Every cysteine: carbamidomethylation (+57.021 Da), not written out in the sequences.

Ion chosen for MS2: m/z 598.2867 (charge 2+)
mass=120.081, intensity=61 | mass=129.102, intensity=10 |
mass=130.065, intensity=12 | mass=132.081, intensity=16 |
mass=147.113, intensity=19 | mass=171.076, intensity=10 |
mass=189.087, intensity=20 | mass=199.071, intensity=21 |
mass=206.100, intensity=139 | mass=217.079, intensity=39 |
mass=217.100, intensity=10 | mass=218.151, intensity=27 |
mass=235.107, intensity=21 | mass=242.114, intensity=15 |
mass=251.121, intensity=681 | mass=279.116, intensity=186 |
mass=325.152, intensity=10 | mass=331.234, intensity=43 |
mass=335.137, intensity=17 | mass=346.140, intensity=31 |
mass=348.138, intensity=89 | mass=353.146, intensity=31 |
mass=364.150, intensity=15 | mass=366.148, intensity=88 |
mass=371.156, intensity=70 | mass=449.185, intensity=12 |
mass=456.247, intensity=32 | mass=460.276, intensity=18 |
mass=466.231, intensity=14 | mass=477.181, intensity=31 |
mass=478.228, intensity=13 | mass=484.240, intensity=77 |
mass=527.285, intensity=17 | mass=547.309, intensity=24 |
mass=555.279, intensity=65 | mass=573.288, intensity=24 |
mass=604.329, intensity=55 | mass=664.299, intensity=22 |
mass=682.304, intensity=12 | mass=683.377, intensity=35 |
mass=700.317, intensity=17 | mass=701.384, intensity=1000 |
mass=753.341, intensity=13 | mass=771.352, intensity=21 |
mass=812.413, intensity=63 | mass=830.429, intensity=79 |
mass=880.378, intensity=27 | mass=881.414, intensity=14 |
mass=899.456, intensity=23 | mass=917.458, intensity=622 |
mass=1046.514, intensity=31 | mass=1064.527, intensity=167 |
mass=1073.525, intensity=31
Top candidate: MFSEPGSELAK
Chance of being right: 99%
Alternative assignments: none in contention
PTMs: none | Molecular formula: C52H82N12O18S | Error: -0.2 ppm | Explained intensity: 86% | Bonds covered: 10 of 10 | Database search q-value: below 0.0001 | Order taken from the database: none
Peaks accounted for:
ion	m/z
y1	147.113
y2	218.151
y3	331.234
y4	460.276
y5	547.309
y6	604.329
y7	701.384
y8	830.429
y9	917.458
y10	1064.527
b2	279.116
b3	366.148
y1-H2O	129.102
y7-H2O	683.377
y8-H2O	812.413
y9-H2O	899.456
y10-H2O	1046.514
b3-H2O	348.138
b4-H2O	477.181
a2	251.121
internal-FS-H2O	217.100
internal-FS	235.107
internal-PGS	242.114
internal-FSE-H2O	346.140
internal-FSE	364.150
internal-SEPG	371.156
internal-PGSEL	484.240
internal-PGSELA	555.279
immonium F	120.081

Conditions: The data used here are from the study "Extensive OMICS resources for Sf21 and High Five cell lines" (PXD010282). The study covers Spodoptera frugiperda and Trichoplusia ni. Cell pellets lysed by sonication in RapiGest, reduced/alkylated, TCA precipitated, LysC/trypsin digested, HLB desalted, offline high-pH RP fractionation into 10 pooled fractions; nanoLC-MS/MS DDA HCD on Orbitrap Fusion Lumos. Sample details: strain: High Five; material: cells; extract: tryptic peptides, high pH reversed-phase prefractionated; method: MaxQuant Andromeda peak list, HCD FTMS. Protein digestion was performed with trypsin. Fragment m/z values are singly charged equivalents where a charge could be assigned, and as recorded otherwise.